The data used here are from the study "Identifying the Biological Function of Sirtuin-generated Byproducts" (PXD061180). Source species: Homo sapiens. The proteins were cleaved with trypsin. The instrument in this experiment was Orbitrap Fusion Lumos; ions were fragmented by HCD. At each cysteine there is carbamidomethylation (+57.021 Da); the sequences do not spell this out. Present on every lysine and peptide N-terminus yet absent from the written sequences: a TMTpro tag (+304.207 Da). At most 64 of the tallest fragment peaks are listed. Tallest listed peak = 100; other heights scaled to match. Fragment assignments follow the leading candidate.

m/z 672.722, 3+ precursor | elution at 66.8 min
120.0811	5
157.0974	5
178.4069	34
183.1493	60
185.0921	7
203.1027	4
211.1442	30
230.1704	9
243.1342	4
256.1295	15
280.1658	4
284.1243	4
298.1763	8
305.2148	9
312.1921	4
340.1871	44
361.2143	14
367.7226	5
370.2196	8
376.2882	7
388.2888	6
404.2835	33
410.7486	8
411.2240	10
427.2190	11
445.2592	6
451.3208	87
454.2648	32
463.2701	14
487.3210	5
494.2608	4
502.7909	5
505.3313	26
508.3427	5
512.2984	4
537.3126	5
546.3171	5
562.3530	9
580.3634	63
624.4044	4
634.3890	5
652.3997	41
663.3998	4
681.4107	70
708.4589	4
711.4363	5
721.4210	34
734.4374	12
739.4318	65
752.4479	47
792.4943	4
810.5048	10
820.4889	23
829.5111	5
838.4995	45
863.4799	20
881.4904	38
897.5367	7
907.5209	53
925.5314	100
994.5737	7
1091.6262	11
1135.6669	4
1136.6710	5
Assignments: y1 +K at 451.3208 | y2 +E at 580.3634 | y3 +T at 681.4107 | y4 +A at 752.4479 | y5 +E at 881.4904 | y6 +I at 994.5737 | y7 +P at 1091.6262 | y7++ at 546.3171 | b1 +V at 404.2835 | b2 +T at 505.3313 | b3 +F at 652.3997 | b4 +S at 739.4318 | b5 +V at 838.4995 | b6 +S at 925.5314 | b8 +PI at 1135.6669 | y2-H2O at 562.3530 | y3-H2O at 663.3998 | y4-H2O at 734.4374 | y4-H2O++ at 367.7226 | y5-H2O at 863.4799 | y7-H2O++ at 537.3126 | b2-H2O at 487.3210 | b3-H2O at 634.3890 | b4-H2O at 721.4210 | b5-H2O at 820.4889 | b6-H2O at 907.5209 | a1 at 376.2882 | a3 at 624.4044 | a4 at 711.4363 | a5 at 810.5048 | a6 at 897.5367 | internal SP-CO at 157.0974 | internal PI-CO at 183.1493 | internal SP at 185.0921 | internal PI at 211.1442 | internal IE at 243.1342 | internal SPI-H2O at 280.1658 | internal SPI at 298.1763 | internal PIE at 340.1871 | internal PIEA at 411.2240 | internal SPIE at 427.2190 | immonium F at 120.0811 | intact tag at 305.2148 | b8 isotope at 1136.6710
Putative peptide: VTFSVSPIEATEK (confident, 99%)
Modifications: only the fixed ones; Calculated monoisotopic mass: 2015.1436 Da; Explained intensity: 85%; Bonds covered: 12 of 12; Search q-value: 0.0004; Protein match: Microtubule-associated tumor suppressor 1 (MTUS1, Q9ULD2); Residues: 438-450; Precursor neutral mass: 2015.144 Da; Stretches of unproven order: none